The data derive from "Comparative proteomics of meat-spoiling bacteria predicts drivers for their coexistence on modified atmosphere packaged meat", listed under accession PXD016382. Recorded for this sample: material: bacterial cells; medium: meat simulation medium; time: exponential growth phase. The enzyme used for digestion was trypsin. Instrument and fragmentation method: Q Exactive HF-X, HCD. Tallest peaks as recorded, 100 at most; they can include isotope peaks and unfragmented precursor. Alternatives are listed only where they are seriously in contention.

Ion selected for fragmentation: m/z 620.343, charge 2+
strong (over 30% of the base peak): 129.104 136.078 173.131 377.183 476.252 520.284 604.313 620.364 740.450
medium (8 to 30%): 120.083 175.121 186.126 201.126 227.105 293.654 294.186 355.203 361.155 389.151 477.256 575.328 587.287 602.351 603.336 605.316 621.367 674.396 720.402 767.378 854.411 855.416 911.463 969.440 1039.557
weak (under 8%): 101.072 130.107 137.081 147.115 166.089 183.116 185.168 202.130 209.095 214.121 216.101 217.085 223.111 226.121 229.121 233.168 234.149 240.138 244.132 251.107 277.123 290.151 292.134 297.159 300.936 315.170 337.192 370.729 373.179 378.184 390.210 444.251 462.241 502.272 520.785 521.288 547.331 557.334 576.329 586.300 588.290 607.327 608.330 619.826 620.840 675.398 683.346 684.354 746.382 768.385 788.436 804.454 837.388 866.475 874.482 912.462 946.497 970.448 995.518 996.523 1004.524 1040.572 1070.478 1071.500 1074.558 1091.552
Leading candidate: TVKDLYPEKF, 99%
Mods: none
Formula: C59H90N12O17
Calculated monoisotopic mass: 1238.6547 Da
Backbone bonds with an ion: 7 of 9
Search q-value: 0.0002
From protein: YopX protein domain-containing protein (RAK27_17645, A0AAW9KEC1)
Species: Carnobacterium maltaromaticum
Stretches of unproven order: T1-V2, P7-E8
Peaks accounted for: 166.089 y1, 294.186 y2, 520.284 y4, 683.346 y5, 911.463 y7, 1039.557 y8, 201.126 b2, 444.251 b4, 557.334 b5, 720.402 b6, 946.497 b8, 502.272 y4-H2O, 390.210 y6-NH3++, 183.116 b2-H2O, 173.131 a2, 337.192 internal-PEK-H2O, 355.203 internal-PEK, 120.083 F immonium, 136.078 Y immonium, 137.081 Y immonium 13C, 202.130 b2 13C, 521.288 y4 13C, 684.354 y5 13C, 912.462 y7 13C
Probably mixed in: GKEFIVNTDSYQVSDR/3 at m/z 619.98, with 175.121 y1, 186.126 b2, 290.151 y2, 315.170 b3, 377.183 y3, 462.241 b4, 476.252 y4, 575.328 b5, 604.313 y5, 674.396 b6, 767.378 y6, 788.436 b7, 854.411 y7, 969.440 y8, 1004.524 b9, 1091.552 b10